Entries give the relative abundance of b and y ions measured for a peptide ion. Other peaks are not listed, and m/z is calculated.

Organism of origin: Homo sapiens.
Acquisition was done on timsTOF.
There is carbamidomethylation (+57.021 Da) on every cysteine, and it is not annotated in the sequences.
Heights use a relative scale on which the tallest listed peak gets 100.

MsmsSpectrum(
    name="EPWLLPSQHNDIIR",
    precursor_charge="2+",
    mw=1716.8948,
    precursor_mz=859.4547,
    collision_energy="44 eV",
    mass_to_charge=np.array([401.29, 413.18, 516.31, 526.27, 630.36, 639.35, 736.40, 767.42, 895.47, 1079.56, 1088.55, 1192.64, 1305.73]),
    rel_int=np.array([79, 95, 18, 38, 27, 100, 29, 42, 33, 64, 30, 39, 25]),
    ann=["y3", "b3", "y4", "b4", "y5", "b5", "b6", "y6", "y7", "y9", "b9", "y10", "y11"]
)

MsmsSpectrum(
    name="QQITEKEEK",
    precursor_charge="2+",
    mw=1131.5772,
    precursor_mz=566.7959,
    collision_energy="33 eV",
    mass_to_charge=np.array([276.16, 405.20, 533.29, 600.30, 662.34, 763.38, 857.44, 876.47, 1004.53]),
    rel_int=np.array([53, 100, 50, 89, 21, 47, 38, 93, 43]),
    ann=["y2", "y3", "y4", "b5", "y5", "y6", "b7", "y7", "y8"]
)

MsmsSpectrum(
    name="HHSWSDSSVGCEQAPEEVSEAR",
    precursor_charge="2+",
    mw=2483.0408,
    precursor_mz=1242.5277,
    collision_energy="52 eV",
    mass_to_charge=np.array([275.13, 462.23, 561.30, 690.34, 837.33, 1023.43, 1244.58]),
    rel_int=np.array([94, 100, 61, 38, 42, 70, 41]),
    ann=["b2", "y4", "y5", "y6", "b7", "b9", "y11"]
)

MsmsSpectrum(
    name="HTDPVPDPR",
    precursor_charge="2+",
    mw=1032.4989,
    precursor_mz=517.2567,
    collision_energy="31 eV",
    mass_to_charge=np.array([272.17, 354.14, 451.19, 550.26, 583.32, 680.37, 762.34, 795.40, 896.45]),
    rel_int=np.array([100, 37, 45, 95, 22, 94, 76, 19, 27]),
    ann=["y2", "b3", "b4", "b5", "y5", "y6", "b7", "y7", "y8"]
)

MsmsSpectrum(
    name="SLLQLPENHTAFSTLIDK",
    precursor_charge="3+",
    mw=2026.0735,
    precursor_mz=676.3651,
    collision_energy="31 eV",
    mass_to_charge=np.array([201.12, 314.21, 375.22, 442.27, 516.78, 555.35, 676.35, 676.39, 736.87, 793.41, 857.44, 913.99, 995.54]),
    rel_int=np.array([50, 30, 32, 35, 50, 46, 84, 19, 100, 73, 85, 53, 33]),
    ann=["b2", "b3", "y3", "b4", "b9(2+)", "b5", "b12(2+)", "y6", "y13(2+)", "y14(2+)", "y15(2+)", "y16(2+)", "y9"]
)

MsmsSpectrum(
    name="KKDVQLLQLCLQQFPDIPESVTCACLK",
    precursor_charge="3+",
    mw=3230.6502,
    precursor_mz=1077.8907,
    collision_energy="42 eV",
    mass_to_charge=np.array([471.29, 582.77, 798.45, 871.98, 920.51, 938.44, 1066.66, 1083.51, 1164.54]),
    rel_int=np.array([57, 79, 41, 48, 51, 94, 51, 100, 40]),
    ann=["b4", "y10(2+)", "b13(2+)", "b14(2+)", "b15(2+)", "y8", "b9", "y18(2+)", "y10"]
)

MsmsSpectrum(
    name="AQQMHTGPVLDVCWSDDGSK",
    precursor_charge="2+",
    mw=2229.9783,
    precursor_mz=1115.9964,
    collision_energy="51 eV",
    mass_to_charge=np.array([328.16, 521.22, 596.26, 697.31, 754.33, 954.36, 1053.43, 1063.54, 1168.46, 1178.56]),
    rel_int=np.array([65, 39, 68, 68, 35, 65, 29, 58, 100, 10]),
    ann=["b3", "y5", "b5", "b6", "b7", "y8", "y9", "b10", "y10", "b11"]
)

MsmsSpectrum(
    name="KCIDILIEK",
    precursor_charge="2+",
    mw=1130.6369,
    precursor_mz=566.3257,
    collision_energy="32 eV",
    mass_to_charge=np.array([276.16, 289.13, 389.24, 402.22, 502.32, 517.24, 615.41, 630.33, 730.43, 743.41, 843.52, 856.50, 985.54, 1003.55]),
    rel_int=np.array([28, 34, 92, 62, 100, 32, 23, 59, 44, 36, 76, 35, 25, 39]),
    ann=["y2", "b2", "y3", "b3", "y4", "b4", "y5", "b5", "y6", "b6", "y7", "b7", "b8", "y8"]
)